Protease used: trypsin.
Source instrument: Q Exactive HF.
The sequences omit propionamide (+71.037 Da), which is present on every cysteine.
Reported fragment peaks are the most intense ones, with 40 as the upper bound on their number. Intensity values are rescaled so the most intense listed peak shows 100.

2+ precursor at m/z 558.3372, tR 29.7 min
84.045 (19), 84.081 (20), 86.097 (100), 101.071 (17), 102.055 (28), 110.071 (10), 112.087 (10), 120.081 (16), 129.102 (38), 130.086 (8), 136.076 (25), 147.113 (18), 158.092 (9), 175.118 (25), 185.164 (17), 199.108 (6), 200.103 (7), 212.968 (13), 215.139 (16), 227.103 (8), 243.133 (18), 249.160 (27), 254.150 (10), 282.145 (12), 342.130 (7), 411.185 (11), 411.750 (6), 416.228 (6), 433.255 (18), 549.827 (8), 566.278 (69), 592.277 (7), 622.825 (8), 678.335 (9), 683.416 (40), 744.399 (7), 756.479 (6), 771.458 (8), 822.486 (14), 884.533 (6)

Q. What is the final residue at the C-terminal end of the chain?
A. Arginine, i.e. R.

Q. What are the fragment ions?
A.
ion	m/z
Q-NH3 immonium	84.045
L/I immonium	86.097
Q immonium	101.071
R-NH3 immonium	112.087
Y immonium	136.076
y1-NH3	158.092
y1	175.118
a2	249.160
y7-NH3^2	411.750
b3-NH3	416.228
b3	433.255
prec-NH3^2	549.827
y6	683.416
b6	756.479
y7-NH3	822.486
b7	884.533

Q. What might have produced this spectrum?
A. YIRPLLQGR (95%)